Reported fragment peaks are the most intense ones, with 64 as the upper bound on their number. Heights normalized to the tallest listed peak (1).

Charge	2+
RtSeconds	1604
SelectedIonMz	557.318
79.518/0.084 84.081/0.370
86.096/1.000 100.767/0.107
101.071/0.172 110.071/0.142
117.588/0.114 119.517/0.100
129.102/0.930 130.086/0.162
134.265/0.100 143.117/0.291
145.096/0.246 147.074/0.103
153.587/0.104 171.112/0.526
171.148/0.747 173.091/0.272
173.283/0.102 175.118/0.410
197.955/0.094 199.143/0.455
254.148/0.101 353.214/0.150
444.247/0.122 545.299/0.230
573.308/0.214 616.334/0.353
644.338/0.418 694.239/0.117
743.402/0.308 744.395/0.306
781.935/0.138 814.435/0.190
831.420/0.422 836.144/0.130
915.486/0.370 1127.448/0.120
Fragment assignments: 86.096 is L/I immonium, 171.148 is a2, 199.143 is b2, 644.338 is y6, 175.118 is y1, 915.486 is y9, 743.402 is y7, 573.308 is y5, 814.435 is y8, 353.214 is b4-H2O
Putative IDs:
#1 VVTAVANGNLR (secure)
Mods: none
Share of listed intensity explained: 41%
Backbone bonds with an ion: 6 of 10
Protein: histidine kinase (NITMOv2_2703, A0A0K2GE31)
Position in protein: 1056-1066
Protein's organism: Nitrospira moscoviensis
Measured neutral mass: 1112.621 Da
Probable co-eluting peptide: VALSQATTAPR/2 at m/z 557.81, with 171.112 is b2, 545.299 is y5, 616.334 is y6, 744.395 is y7, 831.420 is y8

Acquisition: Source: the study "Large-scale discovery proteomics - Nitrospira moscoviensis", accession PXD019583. Origin (species): Nitrospira moscoviensis. The sample: run type: fraction series; strain: M-1; genome: NZ_CP011801.1; material: cells; medium: NOB mineral salts medium with nitrite; setting: membrane bioreactor, steady state; extract: soluble protein fraction, high pH reversed-phase fractionated; fraction: high pH fraction 4. enzyme=trypsin. Measurements were performed with Q Exactive as the instrument.